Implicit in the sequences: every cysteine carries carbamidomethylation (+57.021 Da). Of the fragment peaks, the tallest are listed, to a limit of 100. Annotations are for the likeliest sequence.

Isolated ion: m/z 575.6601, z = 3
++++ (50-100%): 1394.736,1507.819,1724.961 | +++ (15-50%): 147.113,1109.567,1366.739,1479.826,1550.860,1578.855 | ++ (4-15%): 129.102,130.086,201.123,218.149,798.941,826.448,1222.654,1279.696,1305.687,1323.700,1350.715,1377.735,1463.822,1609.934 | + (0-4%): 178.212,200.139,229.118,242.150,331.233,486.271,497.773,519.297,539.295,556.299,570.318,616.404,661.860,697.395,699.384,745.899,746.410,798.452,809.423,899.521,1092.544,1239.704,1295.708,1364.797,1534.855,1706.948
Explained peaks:
  147.113 y1 +K
  218.149 y2 +A
  331.233 y3 +L
  616.404 y6 +LTA
  899.521 y9 +PAD
  1239.704 y12 +PSR
  1609.934 y15 +ITR
  229.118 b2 +DI
  486.271 b4 +TR
  826.448 b7 +PSR
  497.773 b9^2+ +PA
  1109.567 b10 +D
  1222.654 b11 +L
  1323.700 b12 +T
  1394.736 b13 +A
  1507.819 b14 +L
  1578.855 b15 +A
  129.102 y1-18
  130.086 y1-17
  200.139 y2-18
  1479.826 y14-17
  809.423 b7-17
  1092.544 b10-17
  1305.687 b12-18
  745.899 b14-17^2+
  201.123 a2
  798.452 a7
  1295.708 a12
  1366.739 a13
  1550.860 a15
  1724.961 p
Putative peptide: DITRPSRPADLTALAK (confidence 99%)
Calculated mass: 1723.9581 Da
Mass error: +0.2 ppm
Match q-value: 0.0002
Measured neutral mass: 1723.958 Da
Order not fixed by the main ion series: T3-R4, P5-R7, P8-A9

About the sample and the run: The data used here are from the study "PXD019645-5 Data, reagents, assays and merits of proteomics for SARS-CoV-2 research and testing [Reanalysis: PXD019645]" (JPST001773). Proteins were proteolysed with trypsin. What were the spectra measured on? Orbitrap Fusion Lumos.